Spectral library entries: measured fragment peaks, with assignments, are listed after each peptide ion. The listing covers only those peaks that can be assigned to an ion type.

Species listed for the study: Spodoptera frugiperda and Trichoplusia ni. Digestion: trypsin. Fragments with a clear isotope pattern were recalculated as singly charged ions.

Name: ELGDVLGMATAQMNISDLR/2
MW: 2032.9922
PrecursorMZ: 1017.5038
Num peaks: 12
175.12 9 y1
243.13 9 b2
288.21 63 y2
385.21 9 int(LGDV)
397.18 17 b4-H2O
976.47 13 y8
1047.54 35 y9
1148.58 57 y10
1219.62 83 y11
1350.66 42 y12
1407.67 100 y13
1520.75 75 y14
Confidence in the match: 99%

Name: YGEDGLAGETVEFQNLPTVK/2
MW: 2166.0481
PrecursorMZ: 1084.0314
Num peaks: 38
136.08 15 imm(Y)
147.11 4 y1
187.07 6 int(GE)
221.09 11 b2
246.18 9 y2
280.16 7 int(PTV-H2O)
286.14 13 int(DGL)
298.17 5 int(PTV)
302.10 11 int(GED)
347.23 7 y3
350.13 10 b3
357.17 5 int(DGLA)
426.27 12 y4-H2O
444.28 100 y4
465.16 16 b4
504.17 7 b5-H2O
522.18 7 b5
557.37 14 y5
607.27 24 a6
617.26 6 b6-H2O
635.26 6 b6
671.41 19 y6
678.30 6 a7
688.29 6 b7-H2O
706.30 7 b7
782.44 5 y7-NH3
799.46 13 y7
874.36 3 b9-H2O
946.54 29 y8
1075.58 36 y9
1174.65 24 y10
1275.70 42 y11
1404.72 7 y12
1443.73 5 y13-H2O
1444.72 5 y13-NH3
1461.76 92 y13
1515.76 5 y14-NH3
1532.80 71 y14
Confidence in the match: 99%